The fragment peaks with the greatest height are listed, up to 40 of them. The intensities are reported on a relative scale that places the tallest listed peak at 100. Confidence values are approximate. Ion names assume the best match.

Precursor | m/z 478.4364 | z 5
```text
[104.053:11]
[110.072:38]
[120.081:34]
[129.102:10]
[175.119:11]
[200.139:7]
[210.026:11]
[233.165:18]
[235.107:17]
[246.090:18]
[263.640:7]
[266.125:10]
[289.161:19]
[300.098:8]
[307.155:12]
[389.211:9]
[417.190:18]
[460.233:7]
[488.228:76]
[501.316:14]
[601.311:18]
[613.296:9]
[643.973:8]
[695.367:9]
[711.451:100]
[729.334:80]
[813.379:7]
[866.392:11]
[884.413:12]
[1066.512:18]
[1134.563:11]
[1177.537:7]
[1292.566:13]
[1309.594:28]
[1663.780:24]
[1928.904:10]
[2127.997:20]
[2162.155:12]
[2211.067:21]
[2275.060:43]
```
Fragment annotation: 104.05 = imm. M, 110.07 = imm. H, 120.08 = imm. F, 175.12 = y1, 233.17 = a2, 263.64 = y4++, 307.16 = y5++, 389.21 = y3, 613.30 = y5, 813.38 = y7, 884.41 = y8, 1134.56 = y10, 1663.78 = y15, 1928.90 = y17, 2128.00 = y19, 2211.07 = y20-CH4SO, 2275.06 = y20
Putative peptide: IFAQHQPDAVM[+15.9949]HLAAESHVDR - 99%
Modified residues: oxidation on M11
Chemical formula: C103H158N32O32S
Protein: dTDP-glucose 4,6-dehydratase 1 (rfbB, P37759)
Protein positions: 68-88

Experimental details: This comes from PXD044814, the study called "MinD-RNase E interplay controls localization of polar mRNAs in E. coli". Sample from Escherichia coli. Sample details: strain: chi1488 (minicell-producing); material: minicells (cell poles); extract: anti-GFP pull-down of MS2-GFP-bound RNA, on-bead tryptic digest. Peptides were generated by digestion with trypsin. Measured on Q Exactive Plus. Fragments with a clear isotope pattern were recalculated as singly charged ions.